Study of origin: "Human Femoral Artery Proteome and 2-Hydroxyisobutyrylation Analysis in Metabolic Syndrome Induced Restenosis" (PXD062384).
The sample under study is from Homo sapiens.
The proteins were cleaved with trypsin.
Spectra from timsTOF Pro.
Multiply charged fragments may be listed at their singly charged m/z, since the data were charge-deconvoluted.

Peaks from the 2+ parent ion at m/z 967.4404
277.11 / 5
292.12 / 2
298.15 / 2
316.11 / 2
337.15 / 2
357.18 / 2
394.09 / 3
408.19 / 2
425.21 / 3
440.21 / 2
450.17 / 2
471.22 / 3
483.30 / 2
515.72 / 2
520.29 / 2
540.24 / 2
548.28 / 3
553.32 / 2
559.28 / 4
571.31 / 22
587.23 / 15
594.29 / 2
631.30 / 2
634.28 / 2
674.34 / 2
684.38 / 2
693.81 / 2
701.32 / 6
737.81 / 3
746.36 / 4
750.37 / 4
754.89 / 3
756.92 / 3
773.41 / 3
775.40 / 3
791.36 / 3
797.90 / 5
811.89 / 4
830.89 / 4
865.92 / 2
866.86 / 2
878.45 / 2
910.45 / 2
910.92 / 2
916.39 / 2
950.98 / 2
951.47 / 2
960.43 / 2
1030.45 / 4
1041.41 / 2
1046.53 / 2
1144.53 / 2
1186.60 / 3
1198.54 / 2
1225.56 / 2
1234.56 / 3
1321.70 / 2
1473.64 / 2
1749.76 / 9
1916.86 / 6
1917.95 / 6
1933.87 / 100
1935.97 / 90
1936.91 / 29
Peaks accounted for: 450.17 -> y(3), 587.23 -> y(4), 916.39 -> y(7), 1030.45 -> y(8), 515.72 -> y(8)++, 693.81 -> y(11)++, 1473.64 -> y(12), 1749.76 -> y(14), 548.28 -> b(5), 791.36 -> b(7), 1234.56 -> b(11), 866.86 -> y(14)-NH3++, 1933.87 -> p
Sequence: LAFESENINSEIHC[Carbamidomethyl]DR
Match probability: 0.90
PTMs: carbamidomethylation on C14
Elemental formula: C80H124N24O30S
Precursor error: +1.4 ppm
Matched intensity: 36%
Stretches of unproven order: L1-A2, F3-E4, E6-N7, S10-E11, C14-R16